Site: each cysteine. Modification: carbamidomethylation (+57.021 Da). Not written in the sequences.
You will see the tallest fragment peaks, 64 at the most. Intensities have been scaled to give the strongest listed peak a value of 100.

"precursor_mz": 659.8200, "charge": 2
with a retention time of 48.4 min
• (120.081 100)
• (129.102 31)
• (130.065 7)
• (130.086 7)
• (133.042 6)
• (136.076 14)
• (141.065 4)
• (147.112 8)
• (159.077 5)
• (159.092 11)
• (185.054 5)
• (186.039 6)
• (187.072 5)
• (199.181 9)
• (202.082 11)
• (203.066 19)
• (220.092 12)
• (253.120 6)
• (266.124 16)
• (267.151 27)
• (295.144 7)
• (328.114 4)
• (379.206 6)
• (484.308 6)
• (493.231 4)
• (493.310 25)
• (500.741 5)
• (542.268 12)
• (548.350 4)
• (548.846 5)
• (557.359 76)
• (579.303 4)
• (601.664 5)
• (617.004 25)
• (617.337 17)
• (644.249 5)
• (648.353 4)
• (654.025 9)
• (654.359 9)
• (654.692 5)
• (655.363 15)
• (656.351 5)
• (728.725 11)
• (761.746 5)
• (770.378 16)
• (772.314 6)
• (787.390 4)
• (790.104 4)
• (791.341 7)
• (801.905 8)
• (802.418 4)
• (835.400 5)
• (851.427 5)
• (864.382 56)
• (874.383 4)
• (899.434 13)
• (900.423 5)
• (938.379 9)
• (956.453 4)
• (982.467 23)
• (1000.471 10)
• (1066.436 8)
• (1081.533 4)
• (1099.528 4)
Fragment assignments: y2 +NS = 220.092 | b2 +HQ = 266.124 | b3 +L = 379.206 | b4 +Y = 542.268 | b5 +I = 655.363 | b6 +D = 770.378 | b7 +E = 899.434 | b8 +T = 1000.471 | b8 2+ = 500.741 | b9 +V = 1099.528 | y2-H2O = 202.082 | y2-NH3 = 203.066 | b8-H2O = 982.467 | b9-H2O = 1081.533 | Y immonium = 136.076
Peptide call: HQLYIDETVNS
Confidence in the match: 0.99
Modifications: none; Formula: C57H87N15O21; Calculated monoisotopic mass: 1317.6201 Da; Matched intensity: 23%; Protein match: Fibrinogen beta chain (FGB, P02675); Position in protein: 179-189; Species: Homo sapiens; Precursor neutral mass: 1317.625 Da; Termini: one end was not made by the enzyme

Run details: The sample comes from Homo sapiens. Conditions of this sample: material: L-PRF conditioned medium; extract: conditioned medium, 3 kDa ultrafiltration. Protease used: trypsin. Mass spectrometer LTQ Orbitrap Elite, fragmentation HCD.